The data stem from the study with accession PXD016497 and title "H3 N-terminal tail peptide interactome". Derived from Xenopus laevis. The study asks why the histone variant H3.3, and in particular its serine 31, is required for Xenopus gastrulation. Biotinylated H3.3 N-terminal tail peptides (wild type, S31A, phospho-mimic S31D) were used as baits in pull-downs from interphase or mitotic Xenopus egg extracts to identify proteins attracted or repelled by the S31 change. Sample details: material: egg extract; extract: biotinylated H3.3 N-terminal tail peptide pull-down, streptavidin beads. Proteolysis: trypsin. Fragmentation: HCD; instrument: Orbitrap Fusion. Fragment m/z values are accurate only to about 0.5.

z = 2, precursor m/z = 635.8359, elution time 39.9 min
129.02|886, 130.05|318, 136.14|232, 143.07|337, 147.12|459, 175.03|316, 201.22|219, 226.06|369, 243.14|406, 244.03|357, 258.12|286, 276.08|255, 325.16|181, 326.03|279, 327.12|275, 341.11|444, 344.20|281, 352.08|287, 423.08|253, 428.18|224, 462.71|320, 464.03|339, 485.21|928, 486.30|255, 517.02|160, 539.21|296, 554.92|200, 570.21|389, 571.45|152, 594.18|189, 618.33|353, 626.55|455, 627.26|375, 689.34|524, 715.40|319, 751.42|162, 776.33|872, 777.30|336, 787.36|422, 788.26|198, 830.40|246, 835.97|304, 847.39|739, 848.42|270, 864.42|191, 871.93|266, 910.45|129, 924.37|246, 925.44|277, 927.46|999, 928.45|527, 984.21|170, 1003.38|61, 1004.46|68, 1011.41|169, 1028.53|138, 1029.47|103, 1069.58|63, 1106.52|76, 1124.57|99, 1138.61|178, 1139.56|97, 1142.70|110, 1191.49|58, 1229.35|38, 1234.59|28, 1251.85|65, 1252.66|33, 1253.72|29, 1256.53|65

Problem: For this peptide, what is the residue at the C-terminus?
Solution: Lysine, written K.

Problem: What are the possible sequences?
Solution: QNTPDVNILEK
Assignment confidence: near certain, 99%

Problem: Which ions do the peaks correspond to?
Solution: 129.02 = y1-H2O, 147.12 = y1, 226.06 = b2-NH3, 243.14 = b2, 258.12 = y2-H2O, 276.08 = y2, 326.03 = b3-H2O, 344.20 = b3, 423.08 = b4-H2O, 539.21 = b5-NH3, 626.55 = precursor-H2O 2+, 715.40 = y6, 751.42 = b7-H2O, 830.40 = y7, 864.42 = b8-H2O, 910.45 = y8-NH3, 927.46 = y8, 928.45 = y8 13C, 1028.53 = y9, 1029.47 = y9 13C, 1106.52 = b10-H2O, 1124.57 = b10, 1142.70 = y10

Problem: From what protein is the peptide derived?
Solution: Leucine zipper transcription factor-like protein 1 (XELAEV_18031302mg, A0A974HFM3), residues 203 to 213.

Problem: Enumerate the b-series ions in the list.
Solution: b2, b3 and b10.

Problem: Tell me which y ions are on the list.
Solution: y1, y2, y6, y7, y8, y9 and y10.

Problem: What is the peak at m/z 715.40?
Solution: m/z 715.40 corresponds to y6, i.e. the last 6 residues (VNILEK), charge 1+.